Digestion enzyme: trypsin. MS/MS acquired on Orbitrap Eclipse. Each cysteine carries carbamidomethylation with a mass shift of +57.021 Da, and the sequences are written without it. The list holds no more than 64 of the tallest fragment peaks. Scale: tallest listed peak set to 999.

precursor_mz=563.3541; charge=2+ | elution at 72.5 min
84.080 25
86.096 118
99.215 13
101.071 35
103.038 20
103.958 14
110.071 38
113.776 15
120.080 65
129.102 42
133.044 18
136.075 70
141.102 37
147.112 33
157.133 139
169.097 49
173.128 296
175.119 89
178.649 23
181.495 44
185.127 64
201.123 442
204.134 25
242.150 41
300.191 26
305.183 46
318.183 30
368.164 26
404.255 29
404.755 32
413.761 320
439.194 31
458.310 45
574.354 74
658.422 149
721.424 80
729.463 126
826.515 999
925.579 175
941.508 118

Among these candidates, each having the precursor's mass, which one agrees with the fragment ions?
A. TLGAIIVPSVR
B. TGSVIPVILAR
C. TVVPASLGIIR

C, TVVPASLGIIR.

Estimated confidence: 0.99
Fragment ions: 86.096: Imm-L/I, 141.102: int(PA-CO), 169.097: int(PA), 173.128: a2, 175.119: y1, 201.123: b2, 300.191: b3, 404.755: y8-H2O²⁺, 413.761: y8²⁺, 458.310: y4, 658.422: y6, 729.463: y7, 826.515: y8, 925.579: y9